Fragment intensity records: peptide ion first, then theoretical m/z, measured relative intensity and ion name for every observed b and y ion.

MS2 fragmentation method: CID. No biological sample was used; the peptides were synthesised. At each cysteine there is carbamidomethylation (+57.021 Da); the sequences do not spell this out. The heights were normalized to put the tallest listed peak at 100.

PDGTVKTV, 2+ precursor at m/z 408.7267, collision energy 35
118.086 13 y1
213.087 43 b2
219.134 56 y2
270.108 12 b3
299.663 4 b6++
347.229 19 y3
350.187 72 b7++
360.200 10 y7++
371.156 15 b4
446.297 16 y4
470.225 40 b5
547.345 7 y5
598.320 100 b6
604.366 87 y6
699.367 31 b7
719.393 49 y7

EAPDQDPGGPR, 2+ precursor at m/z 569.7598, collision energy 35
272.172 5 y2
329.193 4 y3
386.215 2 y4
469.720 100 y9++
483.267 45 y5
541.225 2 b5
598.294 19 y6
656.252 6 b6
726.353 3 y7
841.380 2 y8
938.433 5 y9

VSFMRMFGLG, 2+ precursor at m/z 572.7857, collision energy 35
187.108 3 b2
189.123 3 y2
246.145 7 y3
311.163 2 b5++
334.176 3 b3
340.681 2 y6++
376.683 1 b6++
393.213 5 y4
450.217 4 b7++
465.217 7 b4
478.728 4 b8++
479.736 36 y8++
523.252 26 y9++
524.254 20 y5
535.270 100 b9++
621.318 9 b5
680.355 14 y6
752.358 13 b6
811.395 8 y7
899.427 35 b7
956.448 19 b8
958.464 19 y8
1045.496 4 y9

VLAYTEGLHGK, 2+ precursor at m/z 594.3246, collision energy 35
204.134 5 y2
213.160 21 b2
284.197 16 b3
341.193 10 y3
371.198 3 y7++
447.260 6 b4
452.730 7 y8++
454.277 5 y4
488.248 92 y9++
511.299 18 y5
521.272 2 b10++
544.790 38 y10++
548.308 12 b5
640.341 19 y6
677.350 4 b6
734.372 3 b7
741.389 55 y7
847.456 5 b8
904.452 48 y8
975.489 100 y9
984.515 19 b9
1041.536 3 b10
1088.573 1 y10

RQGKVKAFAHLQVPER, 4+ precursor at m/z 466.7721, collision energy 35
171.598 1 b3++
175.119 12 y1
201.111 5 y3++
235.645 2 b4++
250.645 1 y4++
285.167 10 b2
304.162 2 y2
305.856 9 b8+++
314.674 3 y5++
342.188 4 b3
349.227 22 b6++
366.201 44 y9+++
371.216 16 y6++
375.221 59 b10+++
384.746 7 b7++
401.214 67 y3
412.916 72 b11+++
432.579 15 y11+++
439.746 9 y7++
455.602 69 b12+++
458.280 7 b8++
470.283 8 b4
475.264 5 y8++
488.625 26 b13+++
493.798 5 b9++
500.283 56 y4
508.300 2 y13+++
520.976 4 b14+++
527.307 4 y14+++
548.799 21 y9++
562.328 100 b10++
563.990 16 b15+++
569.352 15 b5
569.993 9 y15+++
584.317 39 y10++
618.870 39 b11++
628.341 51 y5
648.365 28 y11++
682.899 16 b12++
697.447 5 b6
732.433 16 b13++
741.425 14 y6
768.484 2 b7
878.484 2 y7
986.589 1 b9

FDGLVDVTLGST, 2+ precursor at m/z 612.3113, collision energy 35
207.098 14 y2
264.119 3 y3
377.203 10 y4
433.208 17 b4
478.251 100 y5
532.277 90 b5
577.319 38 y6
647.304 34 b6
692.346 100 y7
746.372 90 b7
791.415 14 y8
847.420 21 b8
960.504 17 b9
961.520 21 y10
1017.525 7 b10
1104.557 21 b11

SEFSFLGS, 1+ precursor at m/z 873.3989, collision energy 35
364.150 11 b3
423.224 4 y4
451.182 2 b4
510.256 4 y5
598.251 19 b5
657.324 16 y6
711.335 100 b6
768.356 45 b7
786.367 1 y7

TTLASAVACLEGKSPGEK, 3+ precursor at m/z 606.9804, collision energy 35
203.103 5 b2
316.187 2 b3
387.224 3 b4
517.262 1 y5
545.293 2 b6
552.771 2 y10++
588.290 6 y11++
637.824 9 y12++
673.343 10 y13++
716.859 34 y14++
743.882 1 b15++
752.377 47 y15++
808.919 100 y16++
859.443 3 y17++

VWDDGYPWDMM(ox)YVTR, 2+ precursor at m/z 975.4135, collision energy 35
375.235 4 y3
401.182 3 b3
516.209 7 b4
538.298 3 y4
573.230 3 b5
607.770 4 y9++
685.334 2 y5
689.302 4 y10++
736.294 19 b6
775.326 5 y12++
816.374 7 y6
832.840 3 y13++
833.346 4 b7
925.879 4 y14++
931.401 20 y7
1019.426 1 b8
1117.480 4 y8
1134.453 4 b9
1214.533 100 y9
1265.493 3 b10
1377.597 7 y10
1412.529 3 b11
1434.618 6 y11
1549.645 2 y12
1575.592 3 b12
1664.672 4 y13
1674.660 3 b13
1775.708 2 b14

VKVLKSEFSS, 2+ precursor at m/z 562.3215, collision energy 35
193.082 3 y2
228.171 21 b2
327.239 12 b3
328.229 2 b6++
340.150 3 y3
440.323 16 b4
466.284 5 b8++
469.193 3 y4
509.800 26 b9++
512.787 23 y9++
556.225 2 y5
568.418 4 b5
655.450 2 b6
684.320 19 y6
784.493 9 b7
797.404 38 y7
896.472 100 y8
931.561 15 b8
1018.593 2 b9

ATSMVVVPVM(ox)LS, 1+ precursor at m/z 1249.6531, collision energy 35
366.169 2 y3
562.291 100 y5
589.301 5 b6
661.359 23 y6
688.370 14 b7
760.427 7 y7
785.423 4 b8
884.491 10 b9
990.536 2 y9
1031.526 9 b10
1077.568 3 y10
1144.610 32 b11